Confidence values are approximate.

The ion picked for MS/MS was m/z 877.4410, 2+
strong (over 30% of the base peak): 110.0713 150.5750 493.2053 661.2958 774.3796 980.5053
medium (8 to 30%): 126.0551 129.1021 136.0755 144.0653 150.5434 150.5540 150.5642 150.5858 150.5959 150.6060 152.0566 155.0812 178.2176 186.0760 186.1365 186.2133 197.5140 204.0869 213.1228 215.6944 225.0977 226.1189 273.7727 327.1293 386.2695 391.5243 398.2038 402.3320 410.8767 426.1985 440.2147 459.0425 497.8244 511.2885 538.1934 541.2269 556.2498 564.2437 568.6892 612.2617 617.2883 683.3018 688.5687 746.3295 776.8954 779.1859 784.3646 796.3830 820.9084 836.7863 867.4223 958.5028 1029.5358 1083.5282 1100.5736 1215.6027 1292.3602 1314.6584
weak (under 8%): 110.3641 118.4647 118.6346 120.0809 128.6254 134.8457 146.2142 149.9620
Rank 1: IPDNVDAALALPAHSYS (0.99)
Elemental formula: C78H120N20O26 | Calculated monoisotopic mass: 1752.8683 Da | Precursor mass error: -0.5 ppm | Explained intensity: 44% | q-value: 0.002 | Protein: Vitronectin (VTN, P04004) | Neutral mass: 1752.867 Da | Stretches of unproven order: P2-N4, L9-A10, H14-S17
Interpreted peaks: 110.0713 -> imm(H), 136.0755 -> imm(Y), 327.1293 -> internal PDN, 426.1985 -> internal PDNV, 440.2147 -> b4+, 493.2053 -> y4+, 541.2269 -> internal PDNVD, 556.2498 -> internal PAHSY, 564.2437 -> y5+, 612.2617 -> internal PDNVDA, 661.2958 -> y6+, 774.3796 -> y7+, 796.3830 -> b8+, 820.9084 -> y16++, 958.5028 -> y9+, 980.5053 -> b10+, 1029.5358 -> y10+, 1100.5736 -> y11+, 1215.6027 -> y12+, 1314.6584 -> y13+

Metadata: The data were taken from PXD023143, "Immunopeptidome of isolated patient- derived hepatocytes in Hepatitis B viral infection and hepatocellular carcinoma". The analysed material came from Homo sapiens. Sample conditions: extract: HLA-I bound peptides (immunoprecipitation). No enzymatic digestion preceded the measurement of these peptides. Fragmentation by HCD; spectra measured on Orbitrap Fusion Lumos.